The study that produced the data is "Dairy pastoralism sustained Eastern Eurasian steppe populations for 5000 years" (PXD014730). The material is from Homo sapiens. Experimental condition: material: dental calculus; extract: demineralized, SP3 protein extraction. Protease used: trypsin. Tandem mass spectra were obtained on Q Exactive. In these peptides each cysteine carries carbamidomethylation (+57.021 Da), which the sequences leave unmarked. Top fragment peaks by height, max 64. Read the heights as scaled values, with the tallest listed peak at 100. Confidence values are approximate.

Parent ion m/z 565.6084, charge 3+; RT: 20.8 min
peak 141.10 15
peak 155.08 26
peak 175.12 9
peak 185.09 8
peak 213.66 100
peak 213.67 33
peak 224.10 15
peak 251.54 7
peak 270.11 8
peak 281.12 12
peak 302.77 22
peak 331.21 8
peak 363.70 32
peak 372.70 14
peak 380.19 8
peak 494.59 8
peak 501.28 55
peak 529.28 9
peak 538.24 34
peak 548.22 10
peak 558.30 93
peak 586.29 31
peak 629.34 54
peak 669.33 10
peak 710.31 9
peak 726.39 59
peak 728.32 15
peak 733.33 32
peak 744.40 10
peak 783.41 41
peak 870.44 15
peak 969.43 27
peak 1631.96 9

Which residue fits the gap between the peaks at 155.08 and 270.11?
It works out to 115.03, which fits aspartate (D) (residue mass 115.03).

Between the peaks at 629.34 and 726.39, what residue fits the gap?
Subtraction gives 97.05, which matches the residue mass of proline (P) (97.05).

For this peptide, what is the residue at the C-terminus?
It is arginine (R).

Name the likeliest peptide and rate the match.
- PGDKGESGPSGPAGPTGAR, probability 99%

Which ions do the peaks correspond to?
558.30 = y6 | 726.39 = y8 | 501.28 = y5 | 629.34 = y7 | 783.41 = y9 | 363.70 = y8++ | 969.43 = b11 | 155.08 = b2 | 870.44 = y10 | 728.32 = b8 | 710.31 = b8-H2O | 175.12 = y1 | 380.19 = b4-H2O | 270.11 = b3 | 185.09 = int(PS)

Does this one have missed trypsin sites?
1 skipped, after K4.

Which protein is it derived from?
Collagen alpha-1(I) chain (COL1A1, P02452), residues 778 to 796.

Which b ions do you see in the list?
b2, b3, b8 and b11.

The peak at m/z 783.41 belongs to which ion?
m/z 783.41 is due to y9, that is, the last 9 residues (GPAGPTGAR), charge 1+.